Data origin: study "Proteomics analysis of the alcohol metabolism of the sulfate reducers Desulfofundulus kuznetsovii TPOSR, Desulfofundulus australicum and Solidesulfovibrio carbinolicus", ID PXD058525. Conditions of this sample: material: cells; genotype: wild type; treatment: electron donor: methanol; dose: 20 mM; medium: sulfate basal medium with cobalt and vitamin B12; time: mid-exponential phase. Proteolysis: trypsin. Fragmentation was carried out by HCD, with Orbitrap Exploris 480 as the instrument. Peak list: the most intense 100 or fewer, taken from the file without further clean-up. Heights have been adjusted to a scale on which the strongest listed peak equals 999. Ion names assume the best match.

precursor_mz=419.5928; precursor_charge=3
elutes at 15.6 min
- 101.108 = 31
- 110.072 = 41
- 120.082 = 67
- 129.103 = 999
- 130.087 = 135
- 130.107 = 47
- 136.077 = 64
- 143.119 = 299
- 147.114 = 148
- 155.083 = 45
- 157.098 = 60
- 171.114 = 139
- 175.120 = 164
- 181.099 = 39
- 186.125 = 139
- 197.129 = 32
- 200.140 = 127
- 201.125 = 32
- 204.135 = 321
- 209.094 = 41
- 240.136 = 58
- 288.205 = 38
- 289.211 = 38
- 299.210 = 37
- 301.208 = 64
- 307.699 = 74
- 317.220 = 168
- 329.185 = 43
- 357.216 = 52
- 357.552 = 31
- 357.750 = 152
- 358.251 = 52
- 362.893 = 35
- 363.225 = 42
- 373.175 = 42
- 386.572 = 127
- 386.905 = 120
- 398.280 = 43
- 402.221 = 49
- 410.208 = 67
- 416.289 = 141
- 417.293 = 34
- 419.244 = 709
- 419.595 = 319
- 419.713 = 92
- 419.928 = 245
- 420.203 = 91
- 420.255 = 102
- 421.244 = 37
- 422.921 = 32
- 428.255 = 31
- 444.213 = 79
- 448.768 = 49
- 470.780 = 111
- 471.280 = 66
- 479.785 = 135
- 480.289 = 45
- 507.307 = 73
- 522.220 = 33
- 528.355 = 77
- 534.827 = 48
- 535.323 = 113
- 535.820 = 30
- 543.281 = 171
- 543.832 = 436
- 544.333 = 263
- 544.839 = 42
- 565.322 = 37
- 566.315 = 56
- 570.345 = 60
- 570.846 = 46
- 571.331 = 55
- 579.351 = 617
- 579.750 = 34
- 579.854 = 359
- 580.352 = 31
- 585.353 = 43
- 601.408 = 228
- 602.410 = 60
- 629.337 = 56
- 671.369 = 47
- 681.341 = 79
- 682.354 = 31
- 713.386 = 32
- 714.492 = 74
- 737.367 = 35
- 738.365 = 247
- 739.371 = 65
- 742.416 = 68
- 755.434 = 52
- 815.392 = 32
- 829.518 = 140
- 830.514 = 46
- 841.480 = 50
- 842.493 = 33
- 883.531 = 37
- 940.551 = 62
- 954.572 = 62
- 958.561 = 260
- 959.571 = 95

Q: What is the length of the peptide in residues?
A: Residue count: 12.

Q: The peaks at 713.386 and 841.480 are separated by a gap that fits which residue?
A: gap=128.094; residue=lysine (K); residue mass=128.095

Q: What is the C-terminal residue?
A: Lysine (K).

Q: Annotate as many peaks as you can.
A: y1 +K (147.114), y2 +G (204.135), y3 +I (317.220), y4 +V (416.289), y6 +GK (601.408), y6²⁺ (301.208), y7 +L (714.492), y7²⁺ (357.750), y8 +D (829.518), y9 +E (958.561), y9²⁺ (479.785), y10²⁺ +K (543.832), y10³⁺ (362.893), y11²⁺ +A (579.351), y11³⁺ (386.572), b2 +VA (171.114), b3 +K (299.210), b4 +E (428.255), b5 +D (543.281), b7 +LG (713.386), b8 +K (841.480), b8²⁺ (421.244), b9 +V (940.551), b9²⁺ (470.780), y1-H2O (129.103), y1-NH3 (130.087), y2-H2O (186.125), y4-H2O (398.280), y10-H2O²⁺ (534.827), y10-NH3²⁺ (535.323), y11-H2O²⁺ (570.345), a2 (143.119), parent³⁺ (419.595), int(AK) (200.140), int(AKE) (329.185), int(KED) (373.175), int(AKED) (444.213), imm(K) (101.108), y1-H2O M+1 (130.107), y7²⁺ M+1 (358.251), y10³⁺ M+1 (363.225), y11³⁺ M+1 (386.905), y4 M+1 (417.293), parent³⁺ M+1 (419.928), b9²⁺ M+1 (471.280), y9²⁺ M+1 (480.289), y10-NH3²⁺ M+1 (535.820), y10²⁺ M+1 (544.333), y10²⁺ M+2 (544.839), y11-H2O²⁺ M+1 (570.846), y11²⁺ M+1 (579.854), y11²⁺ M+2 (580.352), y6 M+1 (602.410), y8 M+1 (830.514), y9 M+1 (959.571)

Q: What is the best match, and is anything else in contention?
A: {"VAKEDLGKVIGK": 0.99}